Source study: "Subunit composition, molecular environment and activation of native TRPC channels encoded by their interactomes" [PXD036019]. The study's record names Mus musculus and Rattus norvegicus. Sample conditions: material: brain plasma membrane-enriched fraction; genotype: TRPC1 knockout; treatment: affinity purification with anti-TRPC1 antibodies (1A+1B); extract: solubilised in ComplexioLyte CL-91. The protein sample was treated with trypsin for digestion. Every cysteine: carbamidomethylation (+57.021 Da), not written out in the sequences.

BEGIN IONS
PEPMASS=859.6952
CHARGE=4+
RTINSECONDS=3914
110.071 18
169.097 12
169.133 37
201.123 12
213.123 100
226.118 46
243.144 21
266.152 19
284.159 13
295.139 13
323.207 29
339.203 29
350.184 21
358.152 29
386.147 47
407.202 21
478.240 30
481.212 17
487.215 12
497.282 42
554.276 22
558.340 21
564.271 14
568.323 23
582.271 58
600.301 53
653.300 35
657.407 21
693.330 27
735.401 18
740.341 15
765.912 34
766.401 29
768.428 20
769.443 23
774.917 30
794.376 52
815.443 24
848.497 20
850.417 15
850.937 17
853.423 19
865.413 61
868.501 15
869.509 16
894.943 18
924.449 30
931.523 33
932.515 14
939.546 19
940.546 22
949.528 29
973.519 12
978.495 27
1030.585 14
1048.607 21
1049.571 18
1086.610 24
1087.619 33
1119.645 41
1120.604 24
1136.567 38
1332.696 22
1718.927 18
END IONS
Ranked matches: {"SSSPQLPPKPSIDLTVAPAGCPVSALATSQAGHPP": 0.90}
PTMs: only the fixed ones | Formula: C150H243N41O49S | Bonds covered: 14 of 34 | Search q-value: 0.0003 | Protein match: Isoform 2 of Cortactin-binding protein 2 (Cttnbp2, B9EJA2-2) | Taxon: Mus musculus | Order not shown by the fragments: S1-Q5, P7-T15, P18-C21, P22-V23, S24-A25, A27-T28, S29-Q30
Ions assigned: 213.123: y2, 865.413: y9, 582.271: int(PAGCPV), 600.301: b6, 386.147: int(PAGC), 226.118: int(PQ), 1136.567: y12, 765.912: b15-H2O^2, 478.240: y5, 774.917: b15^2, 766.401: b15-NH3^2, 339.203: int(PQL), 323.207: int(PPK), 978.495: y10, 693.330: y7, 815.443: b16-H2O^2, 1332.696: y14, 350.184: y3, 407.202: y4, 266.152: int(PVS-H2O), 1718.927: b17, 110.071: imm. H, 894.943: y19^2, 850.417: y18-H2O^2, 295.139: y6-NH3^2, 284.159: int(PVS), 169.097: int(AP), 487.215: b5, 201.123: int(SI)